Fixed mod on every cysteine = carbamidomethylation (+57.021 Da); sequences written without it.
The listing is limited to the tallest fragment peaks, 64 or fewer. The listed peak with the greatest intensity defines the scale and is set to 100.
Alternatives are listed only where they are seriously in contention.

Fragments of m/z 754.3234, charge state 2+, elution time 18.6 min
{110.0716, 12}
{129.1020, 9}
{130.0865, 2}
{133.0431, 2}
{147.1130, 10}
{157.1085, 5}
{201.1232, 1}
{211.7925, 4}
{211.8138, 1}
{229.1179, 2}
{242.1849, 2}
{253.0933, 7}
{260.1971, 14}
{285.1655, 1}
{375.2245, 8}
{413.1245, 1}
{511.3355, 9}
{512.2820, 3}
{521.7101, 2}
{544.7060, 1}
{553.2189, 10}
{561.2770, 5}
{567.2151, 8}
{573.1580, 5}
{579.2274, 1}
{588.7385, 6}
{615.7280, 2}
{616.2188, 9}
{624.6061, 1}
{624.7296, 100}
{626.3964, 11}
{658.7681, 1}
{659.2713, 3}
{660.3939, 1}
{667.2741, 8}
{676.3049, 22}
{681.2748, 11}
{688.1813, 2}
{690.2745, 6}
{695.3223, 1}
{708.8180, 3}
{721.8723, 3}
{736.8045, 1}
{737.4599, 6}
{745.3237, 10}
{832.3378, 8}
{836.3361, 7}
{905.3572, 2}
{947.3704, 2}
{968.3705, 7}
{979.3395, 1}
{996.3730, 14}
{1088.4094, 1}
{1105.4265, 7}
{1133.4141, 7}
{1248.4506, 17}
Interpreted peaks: 147.1130 -> y1 +K, 260.1971 -> y2 +L, 375.2245 -> y3 +D, 512.2820 -> y4 +H, 832.3378 -> y6 +CC, 947.3704 -> y7 +D, 285.1655 -> b2 +RQ, 561.2770 -> b4 +FE, 676.3049 -> b5 +D, 836.3361 -> b6 +C, 996.3730 -> b7 +C, 1133.4141 -> b8 +H, 567.2151 -> b8^2, 1248.4506 -> b9 +D, 624.7296 -> b9^2, 681.2748 -> b10^2 +L, 129.1020 -> y1-H2O, 130.0865 -> y1-NH3, 242.1849 -> y2-H2O, 667.2741 -> y10-H2O^2, 659.2713 -> b5-NH3, 979.3395 -> b7-NH3, 615.7280 -> b9-H2O^2, 616.2188 -> b9-NH3^2, 968.3705 -> a7, 1105.4265 -> a8, 745.3237 -> precursor-H2O^2, 201.1232 -> internal DL-CO, 229.1179 -> internal DL, 253.0933 -> internal HD, 413.1245 -> internal CHD, 573.1580 -> internal DCCH, 110.0716 -> imm H, 133.0431 -> imm C(cam)
Best candidate: RQFEDCCHDLK
Certainty: 99%
Modified residues: only the fixed ones
Explained intensity: 80%
Bonds covered: 8 of 10
Source protein: Electron transfer flavoprotein small subunit (etfB3, Q18AQ6)
Position in protein: 157-167
Order not fixed by the main ion series: R1-Q2, F3-E4

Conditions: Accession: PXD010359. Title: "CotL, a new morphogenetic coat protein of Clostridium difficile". The sample was taken from Clostridioides difficile 630. Sample conditions: strain: 630; material: spores; extract: total spore proteins, urea 8 M. Proteolysis was carried out with trypsin. Acquired on Q Exactive HF with HCD.